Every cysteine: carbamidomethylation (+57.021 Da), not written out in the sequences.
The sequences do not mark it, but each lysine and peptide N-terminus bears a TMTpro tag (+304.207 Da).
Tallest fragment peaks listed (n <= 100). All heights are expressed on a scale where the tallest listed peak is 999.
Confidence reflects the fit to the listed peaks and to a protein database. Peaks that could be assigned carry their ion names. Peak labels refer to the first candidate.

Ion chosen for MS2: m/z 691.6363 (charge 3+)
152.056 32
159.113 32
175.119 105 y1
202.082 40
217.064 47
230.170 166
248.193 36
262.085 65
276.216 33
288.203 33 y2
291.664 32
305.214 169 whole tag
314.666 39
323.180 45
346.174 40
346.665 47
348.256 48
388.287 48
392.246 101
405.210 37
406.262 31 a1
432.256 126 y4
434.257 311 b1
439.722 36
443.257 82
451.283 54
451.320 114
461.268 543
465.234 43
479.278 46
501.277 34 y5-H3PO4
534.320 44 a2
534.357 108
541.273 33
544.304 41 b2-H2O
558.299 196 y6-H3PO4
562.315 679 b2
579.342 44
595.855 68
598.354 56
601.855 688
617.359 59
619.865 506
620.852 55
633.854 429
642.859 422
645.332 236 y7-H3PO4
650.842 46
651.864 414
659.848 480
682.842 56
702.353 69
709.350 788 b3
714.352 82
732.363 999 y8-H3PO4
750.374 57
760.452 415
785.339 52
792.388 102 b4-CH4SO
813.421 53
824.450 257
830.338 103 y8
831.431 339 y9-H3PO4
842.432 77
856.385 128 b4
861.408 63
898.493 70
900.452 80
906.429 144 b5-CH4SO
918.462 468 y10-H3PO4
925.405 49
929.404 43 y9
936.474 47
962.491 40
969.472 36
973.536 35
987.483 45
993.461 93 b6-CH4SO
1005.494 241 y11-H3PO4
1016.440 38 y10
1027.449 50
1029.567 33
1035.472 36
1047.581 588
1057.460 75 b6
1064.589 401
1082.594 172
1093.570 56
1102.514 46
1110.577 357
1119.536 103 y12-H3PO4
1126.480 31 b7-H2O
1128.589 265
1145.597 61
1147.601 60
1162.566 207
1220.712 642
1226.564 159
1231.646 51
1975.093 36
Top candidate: EQM[Oxidation]M[Oxidation]NSSVSSGS[Phospho]GSLR (confidence 0.95) or EQM[Oxidation]M[Oxidation]NSSVSS[Phospho]GSGSLR (confidence 0.05)
The peaks do not settle the modification site.
Chemical formula: C71[13C]7H135N22[15N]2O35PS2
Bonds covered: 10 of 15
Protein match: Disks large homolog 1 (Dlg1, Q811D0)
Protein positions: 562-577
Species: Mus musculus
Measured neutral mass: 2071.887 Da

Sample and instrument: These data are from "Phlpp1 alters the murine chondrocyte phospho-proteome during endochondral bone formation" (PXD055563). Sample organism: Mus musculus. Conditions of this sample: material: chondrocytes; extract: phosphopeptide enriched (Fe-NTA); fraction: 03. The digest was prepared with trypsin. These spectra were measured on Orbitrap Fusion Lumos.